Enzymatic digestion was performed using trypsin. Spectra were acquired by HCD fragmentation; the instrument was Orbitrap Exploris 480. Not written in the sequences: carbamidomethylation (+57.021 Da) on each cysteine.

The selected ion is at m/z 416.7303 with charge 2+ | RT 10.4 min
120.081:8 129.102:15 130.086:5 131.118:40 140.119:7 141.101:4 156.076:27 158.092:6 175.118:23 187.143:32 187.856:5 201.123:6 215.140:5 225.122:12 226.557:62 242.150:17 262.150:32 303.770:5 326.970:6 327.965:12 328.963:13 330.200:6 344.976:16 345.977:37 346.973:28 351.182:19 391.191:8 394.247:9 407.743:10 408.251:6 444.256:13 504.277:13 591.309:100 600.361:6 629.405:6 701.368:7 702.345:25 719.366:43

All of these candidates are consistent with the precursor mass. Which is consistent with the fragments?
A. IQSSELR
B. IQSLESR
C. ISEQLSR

Selected: B, IQSLESR. Per candidate, the matched b and y ions number 5 for A, 7 for B and 4 for C.

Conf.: confident, 99%
Ions assigned: 158.092 y1-NH3; 175.118 y1; 201.123 internal SL; 225.122 b2-NH3; 242.150 b2; 262.150 y2; 351.182 y6-H2O²⁺; 391.191 y3; 504.277 y4; 591.309 y5; 702.345 y6-NH3; 719.366 y6